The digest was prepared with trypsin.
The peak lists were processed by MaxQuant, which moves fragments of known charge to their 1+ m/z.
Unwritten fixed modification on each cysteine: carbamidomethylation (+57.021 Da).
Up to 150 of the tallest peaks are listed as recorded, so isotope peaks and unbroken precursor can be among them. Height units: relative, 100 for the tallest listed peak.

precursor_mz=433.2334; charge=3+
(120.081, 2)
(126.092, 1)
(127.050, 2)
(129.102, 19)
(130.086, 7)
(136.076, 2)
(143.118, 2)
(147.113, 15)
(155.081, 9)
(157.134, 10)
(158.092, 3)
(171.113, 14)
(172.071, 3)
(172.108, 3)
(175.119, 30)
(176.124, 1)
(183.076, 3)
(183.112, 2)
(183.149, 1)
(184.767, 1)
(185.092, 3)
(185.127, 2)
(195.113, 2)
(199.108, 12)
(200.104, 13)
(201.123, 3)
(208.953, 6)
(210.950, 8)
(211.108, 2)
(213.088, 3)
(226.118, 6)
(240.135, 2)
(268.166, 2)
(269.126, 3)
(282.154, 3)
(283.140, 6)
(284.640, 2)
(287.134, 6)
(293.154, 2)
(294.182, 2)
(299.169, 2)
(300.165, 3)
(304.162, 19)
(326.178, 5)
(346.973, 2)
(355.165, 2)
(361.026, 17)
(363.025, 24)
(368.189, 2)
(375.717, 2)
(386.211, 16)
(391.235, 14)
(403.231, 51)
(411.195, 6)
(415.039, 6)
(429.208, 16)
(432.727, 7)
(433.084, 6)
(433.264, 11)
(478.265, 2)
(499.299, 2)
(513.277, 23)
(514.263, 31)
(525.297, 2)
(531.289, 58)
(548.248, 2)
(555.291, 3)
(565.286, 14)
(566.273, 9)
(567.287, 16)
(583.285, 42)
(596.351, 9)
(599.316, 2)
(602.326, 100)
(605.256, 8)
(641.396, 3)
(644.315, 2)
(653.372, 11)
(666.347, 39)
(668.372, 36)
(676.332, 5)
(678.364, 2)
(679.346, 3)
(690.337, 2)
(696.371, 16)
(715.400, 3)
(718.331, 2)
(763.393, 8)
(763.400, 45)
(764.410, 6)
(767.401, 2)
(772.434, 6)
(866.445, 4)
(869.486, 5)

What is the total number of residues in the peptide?
Peptide length = 12 residues.

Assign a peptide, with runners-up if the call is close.
GNKEPGIAQVER [0.99]

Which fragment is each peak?
143.118  int. GI-CO
155.081  int. PG
157.134  int. IA-CO
158.092  y(1)-NH3
171.113  int. GI
172.071  b(2)
172.108  int. AQ-CO
175.119  y(1)
176.124  y(1) 13C
185.127  int. IA
200.104  int. AQ
268.166  int. PGI
282.154  b(3)-H2O
283.140  b(3)-NH3
287.134  y(2)-NH3
293.154  y(5)-NH3++
299.169  int. AQV
300.165  b(3)
304.162  y(2)
403.231  y(3)
411.195  b(4)-H2O
429.208  b(4)
513.277  y(4)-H2O
514.263  y(4)-NH3
531.289  y(4)
555.291  a(6)
583.285  b(6)
602.326  y(5)
668.372  a(7)
678.364  b(7)-H2O
679.346  b(7)-NH3
696.371  b(7)
767.401  b(8)
772.434  y(7)
869.486  y(8)

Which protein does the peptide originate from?
Protein polybromo-1-like isoform X1 (LOC113494716, A0A7E5VKU4, Trichoplusia ni), residues 943 to 954; it is shared, with other genes numbering 1.

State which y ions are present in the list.
y1, y2, y3, y4, y5, y7 and y8.